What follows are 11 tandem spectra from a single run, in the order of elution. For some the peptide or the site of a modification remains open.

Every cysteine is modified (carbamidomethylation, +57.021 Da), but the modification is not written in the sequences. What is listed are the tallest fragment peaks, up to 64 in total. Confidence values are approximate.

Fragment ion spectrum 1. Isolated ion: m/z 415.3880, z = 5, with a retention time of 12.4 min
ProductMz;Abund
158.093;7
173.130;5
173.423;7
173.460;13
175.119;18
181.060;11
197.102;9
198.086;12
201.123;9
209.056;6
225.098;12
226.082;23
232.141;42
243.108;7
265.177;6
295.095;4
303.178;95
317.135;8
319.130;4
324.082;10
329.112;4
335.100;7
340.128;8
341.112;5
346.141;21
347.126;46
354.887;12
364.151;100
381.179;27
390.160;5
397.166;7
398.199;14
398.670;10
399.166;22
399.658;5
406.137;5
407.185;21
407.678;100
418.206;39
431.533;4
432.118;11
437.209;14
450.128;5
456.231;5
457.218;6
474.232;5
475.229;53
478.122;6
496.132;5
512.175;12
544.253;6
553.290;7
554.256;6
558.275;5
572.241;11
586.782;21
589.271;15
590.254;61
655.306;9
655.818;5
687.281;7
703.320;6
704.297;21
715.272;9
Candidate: unassigned

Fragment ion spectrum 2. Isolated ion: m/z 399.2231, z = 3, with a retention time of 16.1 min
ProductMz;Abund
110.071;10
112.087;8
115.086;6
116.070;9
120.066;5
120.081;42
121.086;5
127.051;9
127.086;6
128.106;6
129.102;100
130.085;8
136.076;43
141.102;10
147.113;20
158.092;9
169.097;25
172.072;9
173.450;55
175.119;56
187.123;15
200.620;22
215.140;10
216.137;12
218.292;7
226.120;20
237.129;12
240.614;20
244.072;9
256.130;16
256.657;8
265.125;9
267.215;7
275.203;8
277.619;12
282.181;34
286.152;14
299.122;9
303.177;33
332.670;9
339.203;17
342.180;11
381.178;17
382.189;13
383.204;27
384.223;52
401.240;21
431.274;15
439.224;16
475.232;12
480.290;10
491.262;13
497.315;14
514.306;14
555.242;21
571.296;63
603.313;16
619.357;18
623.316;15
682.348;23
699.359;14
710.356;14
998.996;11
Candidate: KSPALQGNPQR [very strong, 99%]
Theoretical neutral mass: 1194.6469 Da
Backbone bonds with an ion: 7 of 10
Protein: Small ribosomal subunit protein uS12 (rpsL, Q8RIL9)
Protein's organism: Fusobacterium nucleatum
Matched peaks: 112.087 immonium R-NH3, 158.092 y1-NH3+, 175.119 y1+, 200.620 y3++, 216.137 b2+, 256.130 int SPA, 282.181 int PAL, 286.152 y5++, 303.177 y2+, 383.204 y3-NH3+, 384.223 b4+, 480.290 b5-NH3+, 497.315 b5+, 571.296 y5+, 699.359 y6+

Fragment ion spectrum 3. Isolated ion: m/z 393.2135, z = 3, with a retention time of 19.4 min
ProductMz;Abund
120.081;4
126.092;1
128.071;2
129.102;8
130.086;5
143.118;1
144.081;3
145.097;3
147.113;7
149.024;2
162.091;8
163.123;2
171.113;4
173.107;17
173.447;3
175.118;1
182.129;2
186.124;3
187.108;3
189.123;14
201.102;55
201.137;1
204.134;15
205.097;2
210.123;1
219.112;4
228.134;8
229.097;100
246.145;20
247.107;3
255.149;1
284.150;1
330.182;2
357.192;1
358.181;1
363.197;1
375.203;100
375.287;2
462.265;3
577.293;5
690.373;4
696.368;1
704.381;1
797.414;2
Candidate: unknown

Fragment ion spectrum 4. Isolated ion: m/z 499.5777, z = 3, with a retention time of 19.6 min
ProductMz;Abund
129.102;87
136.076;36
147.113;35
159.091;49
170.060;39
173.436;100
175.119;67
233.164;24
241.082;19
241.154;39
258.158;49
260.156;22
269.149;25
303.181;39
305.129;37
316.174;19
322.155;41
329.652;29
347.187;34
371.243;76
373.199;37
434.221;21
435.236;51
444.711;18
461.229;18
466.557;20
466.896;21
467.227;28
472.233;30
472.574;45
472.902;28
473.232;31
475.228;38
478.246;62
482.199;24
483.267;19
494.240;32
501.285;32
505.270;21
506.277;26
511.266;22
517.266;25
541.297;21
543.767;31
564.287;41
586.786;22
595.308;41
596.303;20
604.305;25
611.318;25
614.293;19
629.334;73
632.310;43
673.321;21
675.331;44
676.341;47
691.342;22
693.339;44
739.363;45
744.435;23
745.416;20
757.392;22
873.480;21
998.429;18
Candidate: DKRFEQEELM(+15.99)R [very strong, 99%]
Theoretical neutral mass: 1495.7089 Da
Backbone bonds with an ion: 6 of 10
Protein: Organic solvent tolerance protein OstA (HMPREF0397_0253, D5RAL8)
Protein's organism: Fusobacterium nucleatum
Matched peaks: 175.119 y1+, 258.158 y2-CH4SO+, 305.129 y2-NH3+, 322.155 y2+, 371.243 y3-CH4SO+, 435.236 y3+, 467.227 b7++, 478.246 p-CH4SO+++, 564.287 y4+, 676.341 b5+, 691.342 y10++

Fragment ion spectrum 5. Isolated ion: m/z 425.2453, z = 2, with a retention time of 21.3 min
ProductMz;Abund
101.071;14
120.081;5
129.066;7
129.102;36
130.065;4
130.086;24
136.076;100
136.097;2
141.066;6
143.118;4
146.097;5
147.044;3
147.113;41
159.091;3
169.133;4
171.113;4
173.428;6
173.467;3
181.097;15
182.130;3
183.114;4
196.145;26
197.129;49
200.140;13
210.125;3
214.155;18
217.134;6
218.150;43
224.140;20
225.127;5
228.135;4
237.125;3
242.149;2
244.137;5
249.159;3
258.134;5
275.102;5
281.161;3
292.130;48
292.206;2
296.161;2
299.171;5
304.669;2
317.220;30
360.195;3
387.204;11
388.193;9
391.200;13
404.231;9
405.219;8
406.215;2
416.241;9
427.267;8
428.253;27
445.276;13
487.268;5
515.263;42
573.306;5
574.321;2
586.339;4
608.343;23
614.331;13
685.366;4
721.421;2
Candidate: QLYQVAK [strong, 95%]
Theoretical neutral mass: 848.4756 Da
Backbone bonds with an ion: 6 of 6
Protein: Hep/Hag repeat protein (HMPREF0397_0591, D5RBK6)
Protein's organism: Fusobacterium nucleatum
Matched peaks: 101.071 a1+, 129.102 y1-H2O+, 130.086 y1-NH3+, 136.076 immonium Y, 143.118 int VA-CO, 147.113 y1+, 171.113 int VA, 200.140 y2-H2O+, 214.155 a2+, 218.150 y2+, 224.140 b2-H2O+, 225.127 b2-NH3+, 228.135 int QV, 242.149 b2+, 292.130 int YQ, 296.161 y5-NH3++, 299.171 int QVA, 304.669 y5++, 317.220 y3+, 387.204 b3-H2O+, 388.193 b3-NH3+, 391.200 int YQV, 405.219 b3+, 416.241 p-H2O++, 427.267 y4-H2O+, 428.253 y4-NH3+, 445.276 y4+, 515.263 b4-H2O+, 608.343 y5+, 614.331 b5-H2O+, 685.366 b6-H2O+, 721.421 y6+

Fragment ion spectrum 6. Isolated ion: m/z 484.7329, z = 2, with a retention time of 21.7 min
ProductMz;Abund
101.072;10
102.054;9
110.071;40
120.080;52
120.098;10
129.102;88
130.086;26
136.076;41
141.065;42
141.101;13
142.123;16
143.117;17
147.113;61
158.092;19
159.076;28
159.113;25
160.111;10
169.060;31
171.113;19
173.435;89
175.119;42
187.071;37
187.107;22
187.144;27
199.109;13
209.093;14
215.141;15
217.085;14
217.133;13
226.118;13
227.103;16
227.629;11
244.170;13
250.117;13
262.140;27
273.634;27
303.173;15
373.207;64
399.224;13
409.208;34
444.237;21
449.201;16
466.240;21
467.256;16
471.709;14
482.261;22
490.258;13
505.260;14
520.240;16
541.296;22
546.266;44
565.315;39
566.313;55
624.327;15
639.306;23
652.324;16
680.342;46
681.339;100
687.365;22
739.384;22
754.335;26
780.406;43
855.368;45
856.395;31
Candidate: ITDTEFDK [strong, 90%]
Theoretical neutral mass: 967.4498 Da
Backbone bonds with an ion: 6 of 7
Protein: Efflux ABC transporter, permease protein (HMPREF0397_0848, D5RCB3)
Protein's organism: Fusobacterium nucleatum
Matched peaks: 102.054 immonium E, 120.080 immonium F, 129.102 y1-H2O+, 130.086 y1-NH3+, 147.113 y1+, 187.144 a2+, 215.141 b2+, 262.140 y2+, 409.208 y3+, 520.240 y4-H2O+, 639.306 y5+, 754.335 y6+, 855.368 y7+

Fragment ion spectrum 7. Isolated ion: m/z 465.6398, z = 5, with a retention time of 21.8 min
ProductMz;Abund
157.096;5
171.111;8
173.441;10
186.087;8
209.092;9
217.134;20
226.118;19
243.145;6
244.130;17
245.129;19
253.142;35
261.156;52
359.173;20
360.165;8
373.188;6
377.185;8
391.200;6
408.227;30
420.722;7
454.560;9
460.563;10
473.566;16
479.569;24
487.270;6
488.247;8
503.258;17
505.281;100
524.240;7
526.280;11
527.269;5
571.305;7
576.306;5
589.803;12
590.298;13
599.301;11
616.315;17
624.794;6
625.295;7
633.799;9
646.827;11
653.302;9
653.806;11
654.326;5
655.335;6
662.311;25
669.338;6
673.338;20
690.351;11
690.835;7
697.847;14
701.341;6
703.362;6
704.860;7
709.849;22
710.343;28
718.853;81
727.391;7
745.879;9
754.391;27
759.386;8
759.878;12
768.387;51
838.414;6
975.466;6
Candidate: LGYQHKWAGHNSGVVGQPFNK [very strong, 99%]
Theoretical neutral mass: 2323.1610 Da
Backbone bonds with an ion: 12 of 20
Protein: Major outer membrane protein (HMPREF0397_1003, D5RCR8)
Protein's organism: Fusobacterium nucleatum
Matched peaks: 171.111 b2+, 186.087 int GQ, 217.134 int PF-CO, 226.118 int QP, 243.145 y2-H2O+, 244.130 y2-NH3+, 245.129 int PF, 253.142 y4++, 261.156 y2+, 359.173 int PFN, 373.188 int QPF, 391.200 y3-NH3+, 408.227 y3+, 460.563 b12+++, 479.569 b13+++, 487.270 y4-H2O+, 488.247 y4-NH3+, 505.281 y4+, 571.305 a5+, 589.803 b10++, 599.301 b5+, 616.315 y5-NH3+, 646.827 b11++, 673.338 y6-NH3+, 690.351 y6+, 697.847 y14-NH3++, 709.849 b13-H2O++, 710.343 b13-NH3++, 718.853 b13++, 727.391 b6+, 759.386 b14-H2O++, 759.878 b14-NH3++, 768.387 b14++

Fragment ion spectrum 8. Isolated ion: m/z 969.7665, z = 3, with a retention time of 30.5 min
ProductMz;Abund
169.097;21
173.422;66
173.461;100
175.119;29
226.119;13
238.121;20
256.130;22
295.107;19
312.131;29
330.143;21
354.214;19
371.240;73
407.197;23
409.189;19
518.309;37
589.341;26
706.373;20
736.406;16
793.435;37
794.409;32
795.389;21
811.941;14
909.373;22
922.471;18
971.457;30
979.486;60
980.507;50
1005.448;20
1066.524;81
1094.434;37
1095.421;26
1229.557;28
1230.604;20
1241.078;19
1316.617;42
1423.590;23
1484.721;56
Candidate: GGGSAPPPDTGGGDDGGAPASYSGEGFAFPVR [strong, 90%]
Theoretical neutral mass: 2906.2743 Da
Backbone bonds with an ion: 12 of 31
Protein: Peptidase, M23 family (HMPREF0397_0565, D5RBI0)
Protein's organism: Fusobacterium nucleatum
Matched peaks: 169.097 int AP, 175.119 y1+, 226.119 int GAP, 256.130 int SAP, 312.131 b5-H2O+, 330.143 b5+, 354.214 y3-NH3+, 371.240 y3+, 409.189 b6-H2O+, 518.309 y4+, 589.341 y5+, 736.406 y6+, 793.435 y7+, 922.471 y8+, 979.486 y9+, 1066.524 y10+, 1316.617 y12+, 1423.590 b18+, 1484.721 y14+

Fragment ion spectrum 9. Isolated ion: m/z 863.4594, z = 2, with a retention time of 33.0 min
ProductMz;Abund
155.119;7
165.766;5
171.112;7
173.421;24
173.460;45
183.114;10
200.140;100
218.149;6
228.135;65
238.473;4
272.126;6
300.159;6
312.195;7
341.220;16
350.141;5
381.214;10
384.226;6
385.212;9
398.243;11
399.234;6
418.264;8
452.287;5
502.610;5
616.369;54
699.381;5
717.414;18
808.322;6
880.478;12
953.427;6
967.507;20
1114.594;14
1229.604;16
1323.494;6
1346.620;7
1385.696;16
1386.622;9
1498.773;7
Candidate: NILGVDFSYTPTTVAK [very strong, 99%]
Theoretical neutral mass: 1724.8985 Da
Backbone bonds with an ion: 11 of 15
Protein: Organic solvent tolerance protein OstA (HMPREF0397_0253, D5RAL8)
Protein's organism: Fusobacterium nucleatum
Matched peaks: 171.112 int LG, 200.140 a2+, 218.149 y2+, 228.135 b2+, 272.126 int GVD, 341.220 b3+, 381.214 b4-NH3+, 398.243 b4+, 418.264 y4+, 616.369 y6+, 717.414 y7+, 880.478 y8+, 967.507 y9+, 1114.594 y10+, 1229.604 y11+, 1385.696 y13+, 1498.773 y14+

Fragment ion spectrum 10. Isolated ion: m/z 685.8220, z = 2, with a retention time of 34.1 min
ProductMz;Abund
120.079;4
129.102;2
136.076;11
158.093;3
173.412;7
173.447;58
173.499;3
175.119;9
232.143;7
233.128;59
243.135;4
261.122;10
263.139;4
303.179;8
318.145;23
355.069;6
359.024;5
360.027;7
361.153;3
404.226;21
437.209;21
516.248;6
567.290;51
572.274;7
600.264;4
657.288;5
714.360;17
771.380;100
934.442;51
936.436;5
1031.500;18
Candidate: (-17.03)-QDLPYGFYTAGR [very strong, 99%]
Theoretical neutral mass: 1369.6303 Da
Backbone bonds with an ion: 9 of 11
Protein: Autotransporter beta-domain protein (HMPREF0397_2106, D5RFX1)
Protein's organism: Fusobacterium nucleatum
Matched peaks: 120.079 immonium F, 136.076 immonium Y, 158.093 y1-NH3+, 175.119 y1+, 232.143 y2+, 233.128 int PY-CO, 261.122 int PY, 303.179 y3+, 318.145 int PYG, 404.226 y4+, 437.209 b4+, 516.248 y9++, 567.290 y5+, 572.274 a5+, 600.264 b5+, 657.288 b6+, 714.360 y6+, 771.380 y7+, 934.442 y8+, 1031.500 y9+

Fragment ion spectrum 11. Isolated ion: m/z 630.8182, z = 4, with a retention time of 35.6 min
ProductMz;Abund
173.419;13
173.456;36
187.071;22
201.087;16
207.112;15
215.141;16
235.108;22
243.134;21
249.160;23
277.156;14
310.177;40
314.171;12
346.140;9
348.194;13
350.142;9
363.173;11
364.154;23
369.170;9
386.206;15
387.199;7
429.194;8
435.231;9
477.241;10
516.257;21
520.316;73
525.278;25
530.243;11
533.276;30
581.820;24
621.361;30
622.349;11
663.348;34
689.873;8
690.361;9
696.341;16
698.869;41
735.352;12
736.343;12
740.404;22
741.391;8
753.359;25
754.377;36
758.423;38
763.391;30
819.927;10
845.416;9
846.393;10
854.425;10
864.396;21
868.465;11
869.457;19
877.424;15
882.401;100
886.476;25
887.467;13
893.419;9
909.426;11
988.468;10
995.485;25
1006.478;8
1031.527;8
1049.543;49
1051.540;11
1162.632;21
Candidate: not identified

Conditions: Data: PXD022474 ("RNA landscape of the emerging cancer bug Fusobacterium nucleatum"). The sample material stems from Fusobacterium nucleatum subsp. nucleatum ATCC 23726. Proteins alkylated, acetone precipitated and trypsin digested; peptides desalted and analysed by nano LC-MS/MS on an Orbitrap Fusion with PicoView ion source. Sample conditions: strain: ATCC 23726. The digesting enzyme was trypsin. Setup: Orbitrap Fusion, HCD.